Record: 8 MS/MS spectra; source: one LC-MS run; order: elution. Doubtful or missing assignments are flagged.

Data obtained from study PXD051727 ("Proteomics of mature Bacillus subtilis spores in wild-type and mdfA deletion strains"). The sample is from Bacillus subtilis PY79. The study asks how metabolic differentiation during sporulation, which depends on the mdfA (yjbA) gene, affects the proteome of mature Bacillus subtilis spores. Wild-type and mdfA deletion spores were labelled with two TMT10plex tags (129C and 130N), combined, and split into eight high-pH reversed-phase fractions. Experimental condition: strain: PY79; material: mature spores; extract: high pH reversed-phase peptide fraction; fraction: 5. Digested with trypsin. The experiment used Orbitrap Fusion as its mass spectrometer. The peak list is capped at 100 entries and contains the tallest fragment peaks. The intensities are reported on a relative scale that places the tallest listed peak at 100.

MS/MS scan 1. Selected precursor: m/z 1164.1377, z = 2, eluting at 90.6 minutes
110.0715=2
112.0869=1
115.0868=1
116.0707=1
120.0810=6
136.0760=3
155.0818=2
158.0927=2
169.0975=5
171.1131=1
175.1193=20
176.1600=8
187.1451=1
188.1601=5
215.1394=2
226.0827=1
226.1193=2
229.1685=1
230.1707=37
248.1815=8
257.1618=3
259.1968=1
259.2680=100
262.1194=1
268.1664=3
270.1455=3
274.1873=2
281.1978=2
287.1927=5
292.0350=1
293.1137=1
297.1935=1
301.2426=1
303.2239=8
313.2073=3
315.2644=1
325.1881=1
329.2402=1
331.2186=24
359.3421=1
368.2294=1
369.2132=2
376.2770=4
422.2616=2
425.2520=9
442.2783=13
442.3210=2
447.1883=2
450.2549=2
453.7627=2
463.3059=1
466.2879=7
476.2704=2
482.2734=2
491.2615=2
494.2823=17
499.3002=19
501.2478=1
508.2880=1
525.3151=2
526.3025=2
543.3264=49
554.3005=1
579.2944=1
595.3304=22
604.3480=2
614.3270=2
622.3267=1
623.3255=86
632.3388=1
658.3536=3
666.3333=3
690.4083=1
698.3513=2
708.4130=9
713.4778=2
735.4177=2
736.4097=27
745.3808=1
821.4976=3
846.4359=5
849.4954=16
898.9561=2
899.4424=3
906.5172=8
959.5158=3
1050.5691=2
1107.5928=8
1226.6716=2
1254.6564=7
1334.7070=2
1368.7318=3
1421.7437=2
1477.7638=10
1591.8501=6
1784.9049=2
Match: (tmt)-TYEILGSGGFLLTSDTPAVR with an M+1 precursor
Assignment confidence: 0.99
Marked peaks:
- 112.0869: imm R-NH3
- 120.0810: imm F
- 136.0760: imm Y
- 158.0927: y1-NH3
- 169.0975: int PA
- 171.1131: int LG
- 175.1193: y1
- 187.1451: int LT-CO
- 215.1394: int LT
- 230.1707: intact tag
- 257.1618: y2-NH3
- 262.1194: int GGF
- 268.1664: int PAV
- 270.1455: int TPA
- 274.1873: y2
- 293.1137: int YE
- 303.2239: a1
- 331.2186: b1
- 369.2132: int TPAV
- 425.2520: y4-NH3
- 442.2783: y4
- 466.2879: a2
- 476.2704: b2-H2O
- 494.2823: b2
- 525.3151: y5-H2O
- 526.3025: y5-NH3
- 543.3264: y5
- 595.3304: a3
- 623.3255: b3
- 658.3536: y6
- 708.4130: a4
- 736.4097: b4
- 745.3808: y7
- 821.4976: a5
- 846.4359: y8
- 849.4954: b5
- 906.5172: b6
- 959.5158: y9
- 1050.5691: b8
- 1107.5928: b9
- 1226.6716: a10
- 1254.6564: b10
- 1477.7638: y15

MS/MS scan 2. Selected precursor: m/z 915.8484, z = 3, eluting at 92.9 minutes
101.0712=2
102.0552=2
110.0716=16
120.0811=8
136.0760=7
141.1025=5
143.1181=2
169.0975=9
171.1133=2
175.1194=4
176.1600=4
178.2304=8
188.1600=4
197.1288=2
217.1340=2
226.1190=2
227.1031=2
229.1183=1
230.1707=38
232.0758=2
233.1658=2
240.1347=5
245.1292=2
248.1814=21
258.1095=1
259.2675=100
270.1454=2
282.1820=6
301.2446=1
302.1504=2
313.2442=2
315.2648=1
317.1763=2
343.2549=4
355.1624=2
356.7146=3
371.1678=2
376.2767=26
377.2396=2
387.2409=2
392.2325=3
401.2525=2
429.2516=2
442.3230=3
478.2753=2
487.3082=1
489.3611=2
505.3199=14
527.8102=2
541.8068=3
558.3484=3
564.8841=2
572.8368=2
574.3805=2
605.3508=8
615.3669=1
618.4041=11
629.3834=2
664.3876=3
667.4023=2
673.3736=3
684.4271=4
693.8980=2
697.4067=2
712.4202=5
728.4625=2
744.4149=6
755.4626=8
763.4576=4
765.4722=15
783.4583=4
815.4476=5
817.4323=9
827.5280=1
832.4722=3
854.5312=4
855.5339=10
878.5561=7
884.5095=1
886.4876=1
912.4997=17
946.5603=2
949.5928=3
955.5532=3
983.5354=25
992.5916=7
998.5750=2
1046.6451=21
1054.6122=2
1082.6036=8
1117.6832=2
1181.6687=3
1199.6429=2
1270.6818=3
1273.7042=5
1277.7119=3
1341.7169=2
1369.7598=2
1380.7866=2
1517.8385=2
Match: SSIPAADK(tmt)AEAVVC(cam)APALFLEK(tmt)
Assignment confidence: 0.99
Marked peaks:
- 102.0552: imm E
- 120.0811: imm F
- 230.1707: intact tag
- 240.1347: int PAA
- 258.1095: int AAD
- 270.1454: b3-H2O
- 282.1820: int IPA
- 355.1624: int PAAD
- 376.2767: y1
- 429.2516: int PALF
- 487.3082: y2-H2O
- 505.3199: y2
- 558.3484: int K(tmt)AE
- 615.3669: int AADK(tmt)
- 618.4041: y3
- 629.3834: int K(tmt)AEA
- 673.3736: int DK(tmt)AE
- 712.4202: int PAADK(tmt)
- 765.4722: y4
- 783.4583: int PAADK(tmt)A
- 878.5561: y5
- 949.5928: y6
- 1046.6451: y7
- 1117.6832: y8
- 1199.6429: b10
- 1270.6818: b11
- 1277.7119: y9
- 1369.7598: b12

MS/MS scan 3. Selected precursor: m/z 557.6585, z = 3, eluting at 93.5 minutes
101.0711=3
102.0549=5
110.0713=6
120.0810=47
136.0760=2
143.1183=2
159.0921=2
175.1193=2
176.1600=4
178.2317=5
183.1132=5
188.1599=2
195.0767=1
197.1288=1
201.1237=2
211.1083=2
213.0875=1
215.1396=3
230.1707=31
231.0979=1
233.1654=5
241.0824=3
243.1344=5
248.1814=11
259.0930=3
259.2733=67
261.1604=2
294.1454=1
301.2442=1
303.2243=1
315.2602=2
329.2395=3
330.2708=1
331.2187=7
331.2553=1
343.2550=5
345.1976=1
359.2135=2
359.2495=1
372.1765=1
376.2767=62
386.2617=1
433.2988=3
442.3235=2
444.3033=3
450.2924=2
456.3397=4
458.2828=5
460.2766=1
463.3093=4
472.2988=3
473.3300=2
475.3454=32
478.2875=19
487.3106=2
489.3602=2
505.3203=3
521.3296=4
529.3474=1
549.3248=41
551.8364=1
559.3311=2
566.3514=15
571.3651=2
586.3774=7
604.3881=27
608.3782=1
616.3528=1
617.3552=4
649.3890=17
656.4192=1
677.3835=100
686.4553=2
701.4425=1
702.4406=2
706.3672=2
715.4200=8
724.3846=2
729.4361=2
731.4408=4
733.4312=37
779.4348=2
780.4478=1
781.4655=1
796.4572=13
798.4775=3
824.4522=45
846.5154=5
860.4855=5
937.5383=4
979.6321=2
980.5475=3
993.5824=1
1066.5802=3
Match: (tmt)-TFAQFLEEVK(tmt) with an M+1 precursor
Assignment confidence: 0.99
Marked peaks:
- 101.0711: imm Q
- 102.0549: imm E
- 120.0810: imm F
- 215.1396: int LE-CO
- 230.1707: intact tag
- 231.0979: int EE-CO
- 233.1654: int FL-CO
- 241.0824: int EE-H2O
- 243.1344: int LE
- 259.0930: int EE
- 261.1604: int FL
- 303.2243: a1
- 331.2187: b1
- 359.2495: y1-NH3
- 372.1765: int LEE
- 376.2767: y1
- 450.2924: a2
- 460.2766: b2-H2O
- 475.3454: y2
- 478.2875: b2
- 521.3296: a3
- 549.3248: b3
- 586.3774: y3-H2O
- 604.3881: y3
- 649.3890: a4
- 677.3835: b4
- 715.4200: y4-H2O
- 733.4312: y4
- 796.4572: a5
- 824.4522: b5
- 846.5154: y5
- 937.5383: b6
- 993.5824: y6
- 1066.5802: b7

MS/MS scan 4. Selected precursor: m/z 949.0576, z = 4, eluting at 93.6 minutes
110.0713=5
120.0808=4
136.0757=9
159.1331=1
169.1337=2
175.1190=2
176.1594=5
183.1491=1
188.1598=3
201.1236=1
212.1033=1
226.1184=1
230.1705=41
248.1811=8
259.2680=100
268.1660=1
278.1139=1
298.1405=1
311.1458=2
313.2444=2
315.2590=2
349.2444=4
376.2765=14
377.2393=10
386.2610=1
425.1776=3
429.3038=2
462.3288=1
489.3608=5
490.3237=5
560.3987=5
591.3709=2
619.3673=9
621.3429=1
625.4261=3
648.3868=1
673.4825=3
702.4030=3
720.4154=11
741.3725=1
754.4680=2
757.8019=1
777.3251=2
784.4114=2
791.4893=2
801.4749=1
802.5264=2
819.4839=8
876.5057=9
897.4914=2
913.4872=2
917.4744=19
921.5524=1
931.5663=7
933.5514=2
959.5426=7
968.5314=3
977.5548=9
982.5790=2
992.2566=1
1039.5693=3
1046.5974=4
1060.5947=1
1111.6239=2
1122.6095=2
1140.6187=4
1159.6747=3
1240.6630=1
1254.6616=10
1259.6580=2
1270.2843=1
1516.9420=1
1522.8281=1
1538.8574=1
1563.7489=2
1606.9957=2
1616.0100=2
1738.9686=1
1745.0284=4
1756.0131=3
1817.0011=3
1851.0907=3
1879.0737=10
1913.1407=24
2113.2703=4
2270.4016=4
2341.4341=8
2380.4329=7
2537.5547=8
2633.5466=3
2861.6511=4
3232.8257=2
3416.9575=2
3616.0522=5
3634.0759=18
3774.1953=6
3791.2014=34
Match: (tmt)-FIETVGTYNPVAK(tmt)PAEVK(tmt)IDEELALK(tmt) with an M+2 precursor
Assignment confidence: 0.99
Marked peaks:
- 120.0808: imm F
- 136.0757: imm Y
- 230.1705: intact tag
- 268.1660: int PVA
- 298.1405: int PAE
- 349.2444: a1
- 376.2765: y1
- 377.2393: b1
- 462.3288: a2
- 489.3608: y2
- 490.3237: b2
- 560.3987: y3
- 591.3709: a3
- 619.3673: b3
- 625.4261: int PVAK(tmt)
- 673.4825: y4
- 702.4030: b4-H2O
- 720.4154: b4
- 754.4680: int PAEVK(tmt)
- 791.4893: a5
- 801.4749: b5-H2O
- 802.5264: y5
- 819.4839: b5
- 876.5057: b6
- 931.5663: y6
- 959.5426: b7-H2O
- 977.5548: b7
- 1046.5974: y7
- 1122.6095: b8-H2O
- 1140.6187: b8
- 1159.6747: y8
- 1254.6616: b9
- 1516.9420: y9
- 1616.0100: y10
- 1851.0907: a13
- 1879.0737: b13
- 1913.1407: y13
- 2270.4016: y14
- 2341.4341: y15
- 2537.5547: y17
- 3791.2014: parent

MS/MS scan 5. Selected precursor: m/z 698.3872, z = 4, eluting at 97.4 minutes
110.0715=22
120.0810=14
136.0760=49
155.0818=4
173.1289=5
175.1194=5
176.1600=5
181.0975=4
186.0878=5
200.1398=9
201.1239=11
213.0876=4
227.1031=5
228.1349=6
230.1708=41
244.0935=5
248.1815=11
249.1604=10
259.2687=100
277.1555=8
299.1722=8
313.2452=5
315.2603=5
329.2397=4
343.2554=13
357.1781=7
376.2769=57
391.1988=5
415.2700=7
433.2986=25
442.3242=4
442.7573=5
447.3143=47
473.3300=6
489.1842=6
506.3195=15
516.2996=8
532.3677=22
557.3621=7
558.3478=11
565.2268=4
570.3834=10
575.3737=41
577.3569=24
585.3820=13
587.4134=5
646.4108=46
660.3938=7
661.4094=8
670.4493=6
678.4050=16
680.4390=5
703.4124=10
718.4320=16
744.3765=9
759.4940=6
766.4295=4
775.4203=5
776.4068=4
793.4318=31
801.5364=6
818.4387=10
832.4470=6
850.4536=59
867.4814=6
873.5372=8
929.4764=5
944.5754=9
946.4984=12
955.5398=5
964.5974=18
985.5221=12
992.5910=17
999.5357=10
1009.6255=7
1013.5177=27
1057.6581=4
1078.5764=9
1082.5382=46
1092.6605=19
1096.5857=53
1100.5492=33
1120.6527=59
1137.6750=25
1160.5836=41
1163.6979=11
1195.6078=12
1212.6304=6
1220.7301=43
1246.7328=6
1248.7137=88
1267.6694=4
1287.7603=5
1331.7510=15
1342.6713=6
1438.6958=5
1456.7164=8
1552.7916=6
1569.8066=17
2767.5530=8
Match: (tmt)-IYATDGYSLENIYLANIAQAK(tmt) with an M+1 precursor
Assignment confidence: 0.99
Marked peaks:
- 136.0760: imm Y
- 173.1289: int SL-CO
- 186.0878: int AN
- 200.1398: int NI-CO
- 201.1239: int SL
- 228.1349: int NI
- 230.1708: intact tag
- 244.0935: int EN
- 249.1604: int IY-CO
- 277.1555: int IY
- 299.1722: int LAN
- 315.2603: a1
- 343.2554: b1
- 357.1781: int LEN
- 376.2769: y1
- 391.1988: int NIY
- 447.3143: y2
- 506.3195: b2
- 557.3621: y3-H2O
- 558.3478: y3-NH3
- 575.3737: y3
- 577.3569: b3
- 646.4108: y4
- 660.3938: b4-H2O
- 678.4050: b4
- 759.4940: y5
- 775.4203: b5-H2O
- 793.4318: b5
- 832.4470: b6-H2O
- 850.4536: b6
- 873.5372: y6
- 944.5754: y7
- 985.5221: a7
- 1013.5177: b7
- 1057.6581: y8
- 1082.5382: b8-H2O
- 1100.5492: b8
- 1220.7301: y9
- 1342.6713: b10
- 1456.7164: b11
- 1552.7916: b12-NH3
- 1569.8066: b12

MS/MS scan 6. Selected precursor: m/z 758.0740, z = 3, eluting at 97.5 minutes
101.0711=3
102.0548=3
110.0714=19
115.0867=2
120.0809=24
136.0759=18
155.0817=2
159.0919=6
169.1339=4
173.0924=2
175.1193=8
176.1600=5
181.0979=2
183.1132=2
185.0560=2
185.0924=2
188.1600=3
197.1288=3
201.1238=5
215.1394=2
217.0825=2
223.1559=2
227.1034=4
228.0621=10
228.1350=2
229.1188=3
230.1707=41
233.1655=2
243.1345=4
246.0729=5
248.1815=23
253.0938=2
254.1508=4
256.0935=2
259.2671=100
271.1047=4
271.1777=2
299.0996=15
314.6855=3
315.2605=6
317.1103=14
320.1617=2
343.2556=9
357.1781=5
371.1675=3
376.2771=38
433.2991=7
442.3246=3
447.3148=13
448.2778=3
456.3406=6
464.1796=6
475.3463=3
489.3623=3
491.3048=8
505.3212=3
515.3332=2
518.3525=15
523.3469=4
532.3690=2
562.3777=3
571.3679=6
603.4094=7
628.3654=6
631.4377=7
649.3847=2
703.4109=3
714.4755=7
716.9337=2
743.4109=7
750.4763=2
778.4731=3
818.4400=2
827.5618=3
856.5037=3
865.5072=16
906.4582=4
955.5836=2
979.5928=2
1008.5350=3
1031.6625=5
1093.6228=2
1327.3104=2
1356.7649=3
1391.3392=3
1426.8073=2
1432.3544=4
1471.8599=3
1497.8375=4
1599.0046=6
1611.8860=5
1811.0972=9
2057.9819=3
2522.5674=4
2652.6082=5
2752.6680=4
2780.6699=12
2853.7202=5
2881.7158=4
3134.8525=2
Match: (tmt)-LIFFDIDGTIYDHDK(tmt) with an M+2 precursor
Assignment confidence: 0.99
Marked peaks:
- 110.0714: imm H
- 120.0809: imm F
- 136.0759: imm Y
- 230.1707: intact tag
- 314.6855: y3²⁺
- 315.2605: a1
- 343.2556: b1
- 376.2771: y1
- 456.3406: b2
- 491.3048: y2
- 603.4094: b3
- 628.3654: y3
- 750.4763: b4
- 865.5072: b5
- 906.4582: y5
- 1093.6228: b7

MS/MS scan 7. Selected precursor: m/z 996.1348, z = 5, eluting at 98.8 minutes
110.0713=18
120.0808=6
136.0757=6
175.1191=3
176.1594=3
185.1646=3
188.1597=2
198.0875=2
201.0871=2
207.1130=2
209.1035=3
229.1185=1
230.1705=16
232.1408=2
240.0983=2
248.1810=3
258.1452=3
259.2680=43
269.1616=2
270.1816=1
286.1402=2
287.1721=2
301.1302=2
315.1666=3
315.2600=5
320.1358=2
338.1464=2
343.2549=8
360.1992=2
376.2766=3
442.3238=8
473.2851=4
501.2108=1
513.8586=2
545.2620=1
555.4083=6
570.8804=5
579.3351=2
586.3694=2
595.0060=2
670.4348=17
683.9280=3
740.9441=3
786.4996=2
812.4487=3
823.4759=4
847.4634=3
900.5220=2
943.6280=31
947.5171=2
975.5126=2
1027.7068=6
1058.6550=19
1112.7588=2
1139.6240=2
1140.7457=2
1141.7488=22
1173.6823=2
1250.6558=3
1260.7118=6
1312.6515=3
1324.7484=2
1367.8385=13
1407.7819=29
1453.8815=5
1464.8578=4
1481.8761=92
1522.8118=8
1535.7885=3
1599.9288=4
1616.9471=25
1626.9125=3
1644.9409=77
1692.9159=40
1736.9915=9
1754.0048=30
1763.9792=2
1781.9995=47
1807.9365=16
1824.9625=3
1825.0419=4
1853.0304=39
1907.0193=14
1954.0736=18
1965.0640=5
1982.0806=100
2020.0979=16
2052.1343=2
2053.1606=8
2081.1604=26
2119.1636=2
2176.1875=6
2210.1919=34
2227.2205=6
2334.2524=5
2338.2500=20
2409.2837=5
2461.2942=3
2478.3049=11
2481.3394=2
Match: (tmt)-LVLN(deam)K(tmt)NPENYHAEVEQASFGTGVLVDGLDFSDDK(tmt)LLQGR
Assignment confidence: 0.65
Next best: (tmt)-LVLNK(tmt)NPEN(deam)YHAEVEQASFGTGVLVDGLDFSDDK(tmt)LLQGR, 0.30
Marked peaks for the leading candidate:
- 110.0713: imm H
- 120.0808: imm F
- 136.0757: imm Y
- 175.1191: y1
- 201.0871: int AE
- 209.1035: int HA
- 229.1185: int LN(deam)
- 230.1705: intact tag
- 232.1408: y2
- 258.1452: int TGV
- 270.1816: int GVL
- 286.1402: int DGL
- 301.1302: int YH
- 315.1666: int GTGV
- 315.2600: a1
- 320.1358: int HAE-H2O
- 338.1464: int HAE
- 343.2549: b1
- 360.1992: y3
- 442.3238: b2
- 473.2851: y4
- 501.2108: int YHAE
- 555.4083: b3
- 586.3694: y5
- 670.4348: b4
- 943.6280: y6
- 1058.6550: y7
- 1173.6823: y8
- 1260.7118: y9
- 1367.8385: b8
- 1407.7819: y10
- 1453.8815: a9
- 1464.8578: b9-NH3
- 1481.8761: b9
- 1522.8118: y11
- 1616.9471: a10
- 1644.9409: b10
- 1692.9159: y13
- 1754.0048: a11
- 1763.9792: b11-H2O
- 1781.9995: b11
- 1807.9365: y14
- 1825.0419: a12
- 1853.0304: b12
- 1907.0193: y15
- 1954.0736: a13
- 1965.0640: b13-NH3
- 1982.0806: b13
- 2020.0979: y16
- 2053.1606: a14
- 2081.1604: b14
- 2119.1636: y17
- 2176.1875: y18
- 2210.1919: b15
- 2334.2524: y20
- 2338.2500: b16
- 2409.2837: b17
- 2478.3049: b18-H2O
- 2481.3394: y21

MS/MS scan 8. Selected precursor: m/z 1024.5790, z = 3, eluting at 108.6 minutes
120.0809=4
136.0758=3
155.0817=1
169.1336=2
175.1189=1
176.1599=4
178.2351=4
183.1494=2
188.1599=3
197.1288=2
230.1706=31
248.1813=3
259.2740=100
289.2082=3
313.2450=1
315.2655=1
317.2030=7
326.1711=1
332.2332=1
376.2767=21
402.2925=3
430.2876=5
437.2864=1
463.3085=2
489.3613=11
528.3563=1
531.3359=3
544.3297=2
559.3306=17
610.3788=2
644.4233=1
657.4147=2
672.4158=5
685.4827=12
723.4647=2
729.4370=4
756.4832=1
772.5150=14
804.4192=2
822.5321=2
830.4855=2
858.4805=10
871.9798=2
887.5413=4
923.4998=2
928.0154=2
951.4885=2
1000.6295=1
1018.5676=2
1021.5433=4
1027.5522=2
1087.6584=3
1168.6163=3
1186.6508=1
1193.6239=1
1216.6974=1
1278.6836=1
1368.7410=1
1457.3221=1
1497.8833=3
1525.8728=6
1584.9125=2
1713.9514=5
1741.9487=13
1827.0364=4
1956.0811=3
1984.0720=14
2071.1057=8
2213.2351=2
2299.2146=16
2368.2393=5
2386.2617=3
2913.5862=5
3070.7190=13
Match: (tmt)-SLELGEYFK(tmt)SELESIDSPVIK(tmt) with an M+1 precursor
Assignment confidence: 0.99
Marked peaks:
- 120.0809: imm F
- 136.0758: imm Y
- 169.1336: int PV-CO
- 197.1288: int PV
- 230.1706: intact tag
- 289.2082: a1
- 317.2030: b1
- 376.2767: y1
- 402.2925: a2
- 430.2876: b2
- 489.3613: y2
- 531.3359: a3
- 544.3297: y8²⁺
- 559.3306: b3
- 644.4233: a4
- 672.4158: b4
- 685.4827: y4
- 729.4370: b5
- 772.5150: y5
- 830.4855: a6
- 858.4805: b6
- 887.5413: y6
- 928.0154: b12²⁺
- 1000.6295: y7
- 1018.5676: parent-NH3³⁺
- 1021.5433: b7
- 1027.5522: b14-NH3²⁺
- 1087.6584: y8
- 1168.6163: b8
- 1193.6239: b17²⁺
- 1216.6974: y9
- 1497.8833: a9
- 1525.8728: b9
- 1713.9514: a11
- 1741.9487: b11
- 1956.0811: a13
- 1984.0720: b13
- 2071.1057: b14
- 2213.2351: y15
- 2299.2146: b16
- 2368.2393: b17-H2O
- 2386.2617: b17
- 3070.7190: parent